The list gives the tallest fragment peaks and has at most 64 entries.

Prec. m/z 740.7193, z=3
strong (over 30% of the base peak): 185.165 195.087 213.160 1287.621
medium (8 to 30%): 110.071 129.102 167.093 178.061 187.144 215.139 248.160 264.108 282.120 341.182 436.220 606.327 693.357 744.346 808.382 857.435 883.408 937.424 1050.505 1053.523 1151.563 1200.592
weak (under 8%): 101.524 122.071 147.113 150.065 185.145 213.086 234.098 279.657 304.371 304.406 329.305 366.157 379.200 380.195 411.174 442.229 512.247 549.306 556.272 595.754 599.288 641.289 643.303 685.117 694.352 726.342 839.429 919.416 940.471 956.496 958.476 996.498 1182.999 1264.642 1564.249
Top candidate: IVPDKTNSTITIEDSGIGMTK
Assignment confidence: very strong, 99%
Error: +0.3 ppm
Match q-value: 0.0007
Neutral mass: 2219.136 Da
Residues the ladder does not order: I1-V2, P3-T9
Peak assignments:
  185.165 a2
  213.160 b2
  937.424 y9
  436.220 y4
  1151.563 y11
  187.144 internal TI-CO
  808.382 y8
  129.102 y1-H2O
  693.357 y7
  248.160 y2
  215.139 internal TI
  341.182 internal PDK
  606.327 y6
  1050.505 y10
  919.416 y9-H2O
  556.272 internal PDKTN
  549.306 y5
  442.229 internal PDKT
  147.113 y1
  379.200 y3
  956.496 b9
  643.303 internal PDKTNS
  1264.642 y12
  213.086 internal PD

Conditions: Sample organism: Prorocentrum donghaiense. Trypsin digestion, Strata-X C18 desalting, high-pH reversed-phase fractionation into 10 fractions, each analysed twice by nano-LC-MS/MS on a Q Exactive HF, data-dependent top-30 acquisition, label-free. Sample details: material: cells (field phytoplankton); setting: coastal sea, dinoflagellate bloom area; extract: tryptic peptides, high-pH reversed-phase fraction. Protease used: trypsin. The instrument in this experiment was Q Exactive HF; ions were fragmented by HCD.